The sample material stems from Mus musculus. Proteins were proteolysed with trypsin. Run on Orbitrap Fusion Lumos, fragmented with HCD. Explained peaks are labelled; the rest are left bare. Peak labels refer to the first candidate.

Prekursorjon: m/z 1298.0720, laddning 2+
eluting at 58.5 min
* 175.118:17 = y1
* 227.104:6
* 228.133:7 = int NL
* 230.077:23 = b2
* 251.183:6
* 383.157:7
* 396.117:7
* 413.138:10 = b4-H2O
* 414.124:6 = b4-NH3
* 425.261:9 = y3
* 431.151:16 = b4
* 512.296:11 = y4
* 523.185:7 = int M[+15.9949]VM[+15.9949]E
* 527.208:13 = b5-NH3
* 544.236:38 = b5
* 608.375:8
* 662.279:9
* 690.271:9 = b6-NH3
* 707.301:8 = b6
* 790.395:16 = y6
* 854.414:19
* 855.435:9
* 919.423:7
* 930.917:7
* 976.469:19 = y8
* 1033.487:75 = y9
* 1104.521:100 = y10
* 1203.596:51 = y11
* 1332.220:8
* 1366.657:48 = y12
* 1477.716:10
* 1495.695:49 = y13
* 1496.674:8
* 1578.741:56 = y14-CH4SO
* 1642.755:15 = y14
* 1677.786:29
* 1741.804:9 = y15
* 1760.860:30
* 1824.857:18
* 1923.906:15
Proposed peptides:
1. DNSNLYM[+15.9949]VM[+15.9949]EYVAGGEMFSHLR - 0.99
Monoisotopic mass: 2594.1240 Da; Precursor error: +2.1 ppm; Protein match: cAMP-dependent protein kinase catalytic subunit alpha (Prkaca, P05132); Location: 113-134; Protein's organism: Mus musculus; Order not shown by the fragments: D1-N2, S3-N4, G15-E16, M17-F18, H20-L21